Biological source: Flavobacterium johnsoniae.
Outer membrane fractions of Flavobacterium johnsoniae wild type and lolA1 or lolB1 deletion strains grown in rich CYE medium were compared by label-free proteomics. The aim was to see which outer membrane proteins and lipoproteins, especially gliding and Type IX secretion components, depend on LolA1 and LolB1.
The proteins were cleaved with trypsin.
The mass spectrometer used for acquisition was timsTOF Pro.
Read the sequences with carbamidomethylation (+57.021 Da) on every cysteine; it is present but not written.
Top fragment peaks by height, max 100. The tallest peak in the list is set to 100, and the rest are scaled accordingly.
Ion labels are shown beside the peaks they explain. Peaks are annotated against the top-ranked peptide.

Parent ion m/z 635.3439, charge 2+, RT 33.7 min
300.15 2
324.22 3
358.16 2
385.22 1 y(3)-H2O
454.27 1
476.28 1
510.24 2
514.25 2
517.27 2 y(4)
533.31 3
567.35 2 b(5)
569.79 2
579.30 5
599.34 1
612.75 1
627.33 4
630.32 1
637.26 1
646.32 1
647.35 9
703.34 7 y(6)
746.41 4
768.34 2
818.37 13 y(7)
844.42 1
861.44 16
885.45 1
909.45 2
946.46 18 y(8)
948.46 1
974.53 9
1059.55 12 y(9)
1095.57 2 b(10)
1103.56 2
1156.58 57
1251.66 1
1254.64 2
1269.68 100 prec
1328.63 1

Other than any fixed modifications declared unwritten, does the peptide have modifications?
None to report.

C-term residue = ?
Arginine (R)

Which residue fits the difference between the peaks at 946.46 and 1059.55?
The two peaks differ by 113.09; this matches leucine or isoleucine (L/I), residue mass 113.08.

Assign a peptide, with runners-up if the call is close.
1. IPIKDGENIDR	high

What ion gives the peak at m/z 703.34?
mz=703.34; ion=y(6); description=the last 6 residues (GENIDR), charge 1+

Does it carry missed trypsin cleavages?
Yes: after K4 (1 in all).

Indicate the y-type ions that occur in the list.
y4, y6, y7, y8 and y9.

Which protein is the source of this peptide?
Small ribosomal subunit protein bS21 (rpsU, A5FIL0), residues 4 to 14.